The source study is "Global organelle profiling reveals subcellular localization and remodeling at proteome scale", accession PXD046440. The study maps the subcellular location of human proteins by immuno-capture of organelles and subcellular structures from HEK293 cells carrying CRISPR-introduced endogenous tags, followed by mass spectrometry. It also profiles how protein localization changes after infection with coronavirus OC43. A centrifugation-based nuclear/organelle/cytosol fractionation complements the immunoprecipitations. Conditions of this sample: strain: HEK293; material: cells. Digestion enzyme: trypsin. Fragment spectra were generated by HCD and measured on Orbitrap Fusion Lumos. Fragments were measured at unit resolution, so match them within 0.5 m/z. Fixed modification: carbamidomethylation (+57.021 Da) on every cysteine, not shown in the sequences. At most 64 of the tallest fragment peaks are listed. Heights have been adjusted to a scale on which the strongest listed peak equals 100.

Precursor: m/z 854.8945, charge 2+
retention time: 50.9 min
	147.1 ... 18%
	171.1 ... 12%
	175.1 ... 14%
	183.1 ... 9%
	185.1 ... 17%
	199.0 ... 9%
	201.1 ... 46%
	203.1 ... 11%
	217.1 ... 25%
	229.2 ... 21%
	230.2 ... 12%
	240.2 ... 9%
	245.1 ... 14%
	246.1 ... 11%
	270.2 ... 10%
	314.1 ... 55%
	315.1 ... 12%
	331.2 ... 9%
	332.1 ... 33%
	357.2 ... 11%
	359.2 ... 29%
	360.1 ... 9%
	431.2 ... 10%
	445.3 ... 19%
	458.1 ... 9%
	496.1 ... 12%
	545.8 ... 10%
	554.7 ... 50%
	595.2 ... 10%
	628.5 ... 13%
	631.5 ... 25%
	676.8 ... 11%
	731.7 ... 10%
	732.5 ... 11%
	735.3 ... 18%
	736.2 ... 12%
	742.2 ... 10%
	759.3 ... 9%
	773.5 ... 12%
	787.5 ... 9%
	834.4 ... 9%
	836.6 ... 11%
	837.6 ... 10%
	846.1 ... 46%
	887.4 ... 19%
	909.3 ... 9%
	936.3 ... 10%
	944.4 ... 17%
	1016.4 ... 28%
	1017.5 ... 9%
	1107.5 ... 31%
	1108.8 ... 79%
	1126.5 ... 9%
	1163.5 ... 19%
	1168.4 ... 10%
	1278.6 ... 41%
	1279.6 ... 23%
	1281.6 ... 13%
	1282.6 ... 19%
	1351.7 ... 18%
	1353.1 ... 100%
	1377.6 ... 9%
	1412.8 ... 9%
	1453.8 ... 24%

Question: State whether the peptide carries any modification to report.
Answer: Modifications to report: none.

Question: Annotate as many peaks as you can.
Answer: 147.1 -> y1, 175.1 -> a2, 185.1 -> b2-H2O, 203.1 -> b2, 314.1 -> b3-H2O, 331.2 -> y3, 332.1 -> b3, 431.2 -> b4, 445.3 -> y4, 631.5 -> y5, 759.3 -> y6, 846.1 -> p-H2O++, 887.4 -> y7, 1016.4 -> y8, 1017.5 -> y8 isotope, 1163.5 -> y9, 1278.6 -> y10, 1279.6 -> y10 isotope, 1377.6 -> y11

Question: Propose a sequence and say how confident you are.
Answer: DSEVDFEQQWNALK
How sure: 99%